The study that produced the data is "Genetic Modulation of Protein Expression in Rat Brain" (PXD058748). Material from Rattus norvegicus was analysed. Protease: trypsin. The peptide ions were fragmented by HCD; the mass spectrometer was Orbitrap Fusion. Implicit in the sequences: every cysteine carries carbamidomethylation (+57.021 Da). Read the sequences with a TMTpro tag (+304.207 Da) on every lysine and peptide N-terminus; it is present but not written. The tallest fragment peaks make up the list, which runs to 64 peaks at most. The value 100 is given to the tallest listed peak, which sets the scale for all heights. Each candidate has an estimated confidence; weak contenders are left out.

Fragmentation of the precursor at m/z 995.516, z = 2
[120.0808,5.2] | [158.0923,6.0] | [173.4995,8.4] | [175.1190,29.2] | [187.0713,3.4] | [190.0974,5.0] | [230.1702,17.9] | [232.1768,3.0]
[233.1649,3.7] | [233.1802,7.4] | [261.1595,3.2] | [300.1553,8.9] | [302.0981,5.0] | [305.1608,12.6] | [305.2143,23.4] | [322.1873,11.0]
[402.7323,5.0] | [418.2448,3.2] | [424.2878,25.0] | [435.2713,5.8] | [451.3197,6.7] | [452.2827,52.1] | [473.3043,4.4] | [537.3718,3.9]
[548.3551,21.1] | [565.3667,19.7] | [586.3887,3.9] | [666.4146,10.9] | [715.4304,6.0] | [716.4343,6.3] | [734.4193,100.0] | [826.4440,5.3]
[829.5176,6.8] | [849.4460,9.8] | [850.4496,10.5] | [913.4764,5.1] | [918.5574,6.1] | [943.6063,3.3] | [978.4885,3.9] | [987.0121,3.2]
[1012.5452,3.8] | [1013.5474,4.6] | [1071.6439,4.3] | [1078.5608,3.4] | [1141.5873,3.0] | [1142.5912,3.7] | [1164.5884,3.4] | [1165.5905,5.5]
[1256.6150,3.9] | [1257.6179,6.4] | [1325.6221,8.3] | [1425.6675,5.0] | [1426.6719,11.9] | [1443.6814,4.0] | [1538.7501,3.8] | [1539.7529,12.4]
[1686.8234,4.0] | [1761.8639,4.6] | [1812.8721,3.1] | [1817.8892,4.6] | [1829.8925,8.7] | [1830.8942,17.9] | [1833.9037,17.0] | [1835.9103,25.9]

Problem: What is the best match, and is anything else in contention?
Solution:
1. FLTCSVEDGELIFR (0.99)

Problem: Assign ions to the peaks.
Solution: 734.42 = y6; 452.28 = b1; 175.12 = y1; 424.29 = a1; 305.21 = tag ion; 548.36 = y4; 565.37 = b2; 305.16 = y2-NH3; 322.19 = y2; 666.41 = b3; 850.45 = y7+i; 849.45 = y7; 300.16 = int(GEL); 158.09 = y1-NH3; 435.27 = y3; 826.44 = b4; 120.08 = Imm-F; 913.48 = b5; 1425.67 = y12; 302.10 = int(EDG); 1013.55 = b6+i; 1256.62 = b8; 537.37 = a2; 978.49 = y8; 1538.75 = y13; 1012.55 = b6; 233.16 = int(IF-CO); 1142.59 = b7+i; 1164.59 = y10; 187.07 = int(GE); 261.16 = int(IF); 418.24 = y3-NH3; 987.01 = precursor-NH3²⁺; 1141.59 = b7

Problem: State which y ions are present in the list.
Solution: y1, y2, y3, y4, y6, y7, y8, y10, y12 and y13.

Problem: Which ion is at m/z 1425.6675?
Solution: Ion y12 is the peak at m/z 1425.6675: the last 12 residues (TCSVEDGELIFR), charge 1+.

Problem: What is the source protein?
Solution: Phytanoyl-CoA hydroxylase-interacting protein (Phyhip, Q568Z9), residues 264 to 277.

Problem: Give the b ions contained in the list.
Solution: b1, b2, b3, b4, b5, b6, b7 and b8.